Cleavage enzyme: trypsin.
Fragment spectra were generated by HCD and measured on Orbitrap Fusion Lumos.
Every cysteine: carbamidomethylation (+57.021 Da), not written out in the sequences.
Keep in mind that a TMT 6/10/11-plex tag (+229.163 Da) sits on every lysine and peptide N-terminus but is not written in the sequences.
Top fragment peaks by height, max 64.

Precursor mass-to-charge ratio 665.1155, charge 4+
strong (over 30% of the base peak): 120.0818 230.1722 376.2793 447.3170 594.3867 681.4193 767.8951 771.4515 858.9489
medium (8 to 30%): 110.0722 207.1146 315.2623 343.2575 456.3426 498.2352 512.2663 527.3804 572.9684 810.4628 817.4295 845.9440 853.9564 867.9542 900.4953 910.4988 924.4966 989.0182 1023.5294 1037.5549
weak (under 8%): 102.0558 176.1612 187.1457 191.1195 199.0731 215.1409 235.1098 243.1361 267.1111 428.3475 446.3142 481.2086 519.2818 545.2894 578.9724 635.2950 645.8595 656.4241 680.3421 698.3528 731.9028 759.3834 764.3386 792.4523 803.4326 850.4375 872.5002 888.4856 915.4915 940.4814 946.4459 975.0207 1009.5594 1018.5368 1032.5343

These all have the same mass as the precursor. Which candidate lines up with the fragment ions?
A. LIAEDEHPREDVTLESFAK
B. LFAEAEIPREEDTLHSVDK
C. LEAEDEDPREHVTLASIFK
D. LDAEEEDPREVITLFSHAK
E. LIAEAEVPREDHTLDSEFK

A, LIAEDEHPREDVTLESFAK.

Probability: 99%
Peak identities:
- imm E, 102.0558
- imm H, 110.0722
- imm F, 120.0818
- TL-CO internal, 187.1457
- SF-CO internal, 207.1146
- TL internal, 215.1409
- cleaved tag, 230.1722
- SF internal, 235.1098
- LE internal, 243.1361
- EH internal, 267.1111
- a1, 315.2623
- b1, 343.2575
- y1, 376.2793
- a2, 428.3475
- y2, 447.3170
- b2, 456.3426
- PRED internal, 498.2352
- b11³⁺, 512.2663
- b7²⁺, 519.2818
- b3, 527.3804
- b12³⁺, 545.2894
- b13³⁺, 578.9724
- y3, 594.3867
- b9²⁺, 645.8595
- b4, 656.4241
- y4, 681.4193
- PREDVT internal, 698.3528
- b11-NH3²⁺, 759.3834
- b11²⁺, 767.8951
- b5, 771.4515
- y5-H2O, 792.4523
- y5, 810.4628
- b12²⁺, 817.4295
- b13-H2O²⁺, 858.9489
- b13²⁺, 867.9542
- a6, 872.5002
- b6, 900.4953
- b14-H2O²⁺, 915.4915
- b14²⁺, 924.4966
- b15²⁺, 989.0182
- a7, 1009.5594
- b16-H2O²⁺, 1023.5294
- b16²⁺, 1032.5343
- b7, 1037.5549